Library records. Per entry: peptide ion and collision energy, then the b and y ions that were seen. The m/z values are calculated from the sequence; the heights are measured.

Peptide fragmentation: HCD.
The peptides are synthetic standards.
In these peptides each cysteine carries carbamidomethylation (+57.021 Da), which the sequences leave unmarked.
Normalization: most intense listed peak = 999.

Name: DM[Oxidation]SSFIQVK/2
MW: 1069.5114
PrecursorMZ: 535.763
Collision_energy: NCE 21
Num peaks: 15
147.113 110 y_1
246.181 100 y_2
263.070 539 b_2
350.102 110 b_3
374.240 160 y_3
437.134 40 b_4
478.250 60 y_8 2+
487.324 120 y_4
584.202 30 b_5
634.392 180 y_5
697.286 50 b_6
721.424 250 y_6
808.456 999 y_7
825.345 40 b_7
924.413 70 b_8

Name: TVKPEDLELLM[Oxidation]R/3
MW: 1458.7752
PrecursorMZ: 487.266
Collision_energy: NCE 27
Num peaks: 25
175.119 120 y_1
201.123 270 b_2
218.123 120 y_3 2+
274.665 280 y_4 2+
322.154 350 y_2
329.218 40 b_3
335.674 150 b_6 2+
339.186 20 y_5 2+
392.216 70 b_7 2+
395.728 30 y_6 2+
435.238 939 y_3
456.737 120 b_8 2+
513.279 20 b_9 2+
548.323 999 y_4
555.314 80 b_5
566.289 70 y_9 2+
630.337 410 y_10 2+
670.341 649 b_6
677.365 450 y_5
679.871 30 y_11 2+
783.425 260 b_7
790.449 30 y_6
912.467 250 b_8
1025.551 40 b_9
1131.571 20 y_9

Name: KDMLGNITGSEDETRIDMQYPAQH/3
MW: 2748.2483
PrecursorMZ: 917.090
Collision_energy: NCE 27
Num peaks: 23
156.077 999 y_1
244.129 133 b_2
284.135 67 y_2
452.225 466 y_4
488.254 133 b_4
615.289 133 y_5
680.327 67 y_11 2+
744.849 133 y_12 2+
772.402 67 b_7
802.362 67 y_13 2+
824.386 133 b_15 2+
873.450 67 b_8
938.441 133 b_17 2+
938.910 133 y_16 2+
989.415 333 y_8
1045.976 133 y_18 2+
1067.991 200 b_19 2+
1131.508 266 y_20 2+
1149.522 466 b_20 2+
1233.567 133 b_22 2+
1253.570 266 y_22 2+
1297.597 200 b_23 2+
1311.084 67 y_23 2+

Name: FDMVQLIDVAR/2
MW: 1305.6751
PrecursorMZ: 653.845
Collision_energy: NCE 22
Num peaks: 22
175.119 60 y_1
246.156 110 y_2
263.103 250 b_2
345.224 70 y_3
394.143 509 b_3
407.743 50 y_7 2+
457.277 30 y_8 2+
460.251 400 y_4
493.212 340 b_4
522.797 170 y_9 2+
573.336 490 y_5
621.270 160 b_5
686.420 559 y_6
734.354 190 b_6
814.478 999 y_7
847.438 100 b_7
913.547 290 y_8
962.465 30 b_8
1044.587 150 y_9
1061.534 30 b_9
1132.571 20 b_10
1159.614 50 y_10

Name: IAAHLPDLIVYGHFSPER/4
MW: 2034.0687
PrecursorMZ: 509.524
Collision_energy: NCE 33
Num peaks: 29
175.119 250 y_1
185.128 100 b_2
253.658 10 b_5 2+
359.698 100 b_7 2+
386.690 689 y_6 2+
393.224 689 b_4
401.214 240 y_3
415.201 450 y_7 2+
488.246 649 y_4
496.733 759 y_8 2+
506.309 609 b_5
510.596 40 y_13 3+
546.267 799 y_9 2+
593.977 60 y_15 3+
602.809 200 y_10 2+
635.315 999 y_5
641.336 70 y_17 3+
659.351 90 y_11 2+
716.865 50 y_12 2+
718.388 629 b_7
765.391 340 y_13 2+
772.374 190 y_6
821.933 70 y_14 2+
829.395 669 y_7
831.472 519 b_8
944.556 60 b_9
992.458 599 y_8
1091.527 330 y_9
1204.611 60 y_10

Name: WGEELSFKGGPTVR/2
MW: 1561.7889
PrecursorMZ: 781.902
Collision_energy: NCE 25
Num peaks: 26
175.119 220 y_1
244.108 59 b_2
373.151 191 b_3
472.288 73 y_4
474.767 44 y_9 2+
502.193 264 b_4
529.309 206 y_5
531.309 147 y_10 2+
586.331 940 y_6
595.830 455 y_11 2+
615.277 220 b_5
660.351 441 y_12 2+
688.862 543 y_13 2+
702.309 73 b_6
714.426 500 y_7
849.378 88 b_7
861.494 397 y_8
948.526 999 y_9
977.473 162 b_8
1034.494 88 b_9
1061.610 353 y_10
1091.516 59 b_10
1190.653 118 y_11
1319.695 59 y_12
1376.717 59 y_13
1388.684 103 b_13